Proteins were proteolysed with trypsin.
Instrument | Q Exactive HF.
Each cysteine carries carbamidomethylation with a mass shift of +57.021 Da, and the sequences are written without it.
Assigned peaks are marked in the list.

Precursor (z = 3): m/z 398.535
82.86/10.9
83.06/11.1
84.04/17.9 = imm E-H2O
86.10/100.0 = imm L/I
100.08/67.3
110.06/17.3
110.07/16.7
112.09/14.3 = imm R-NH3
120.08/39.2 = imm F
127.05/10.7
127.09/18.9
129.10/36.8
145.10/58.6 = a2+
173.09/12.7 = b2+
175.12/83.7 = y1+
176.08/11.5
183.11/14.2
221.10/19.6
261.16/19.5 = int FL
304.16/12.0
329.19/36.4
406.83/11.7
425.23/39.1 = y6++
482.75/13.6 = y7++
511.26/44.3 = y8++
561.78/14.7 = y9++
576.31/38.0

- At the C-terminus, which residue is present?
  Residue: arginine (R).

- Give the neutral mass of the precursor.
  Subtract 1.00728 from the m/z and multiply the result by 3: 1192.583 Da.

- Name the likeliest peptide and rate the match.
  ATGDEEFLRR
Posterior probability: 99%

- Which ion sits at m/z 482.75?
  What appears at m/z 482.75 is y7++, namely the last 7 residues (DEEFLRR), charge 2+.

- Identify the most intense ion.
  The ion at m/z 86.10 is imm L/I, corresponding to the immonium ion of leucine or isoleucine.

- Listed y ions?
  y1, y6, y7, y8 and y9.

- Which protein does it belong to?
  Kojibiose phosphorylase (MLI01_04840, A0A4Y4B456, Microbacterium maritypicum), residues 454 to 463 (shared; other genes: 3).